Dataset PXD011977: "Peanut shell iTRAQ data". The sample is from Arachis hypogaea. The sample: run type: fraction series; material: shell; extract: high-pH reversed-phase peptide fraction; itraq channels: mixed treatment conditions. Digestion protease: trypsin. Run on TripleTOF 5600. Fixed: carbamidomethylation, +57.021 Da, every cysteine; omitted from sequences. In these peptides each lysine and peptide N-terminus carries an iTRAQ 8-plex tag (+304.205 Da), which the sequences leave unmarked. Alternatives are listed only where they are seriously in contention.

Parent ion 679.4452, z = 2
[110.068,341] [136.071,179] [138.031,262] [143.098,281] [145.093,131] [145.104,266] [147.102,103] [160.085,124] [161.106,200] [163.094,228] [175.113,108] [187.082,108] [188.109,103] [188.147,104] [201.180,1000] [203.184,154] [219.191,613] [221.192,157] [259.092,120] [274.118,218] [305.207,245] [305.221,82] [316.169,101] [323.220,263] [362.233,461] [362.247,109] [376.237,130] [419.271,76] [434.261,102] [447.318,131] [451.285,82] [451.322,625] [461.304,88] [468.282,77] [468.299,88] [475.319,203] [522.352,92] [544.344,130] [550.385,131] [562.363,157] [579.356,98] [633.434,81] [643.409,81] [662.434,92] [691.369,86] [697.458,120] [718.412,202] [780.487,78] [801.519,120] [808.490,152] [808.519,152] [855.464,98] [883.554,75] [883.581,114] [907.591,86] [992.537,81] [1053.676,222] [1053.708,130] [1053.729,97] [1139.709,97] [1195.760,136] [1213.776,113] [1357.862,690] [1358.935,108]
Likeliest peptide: GISVFVK
Estimated probability: 55%
Close rivals: another sequence or form (45%)
Annotated peaks:
b1 362.233
a2 447.318
y1 451.322
b2 475.319
b3-H2O 544.344
y2 550.385
b4-H2O 643.409
y3 697.458
b5 808.490
y5 883.554
parent 1357.862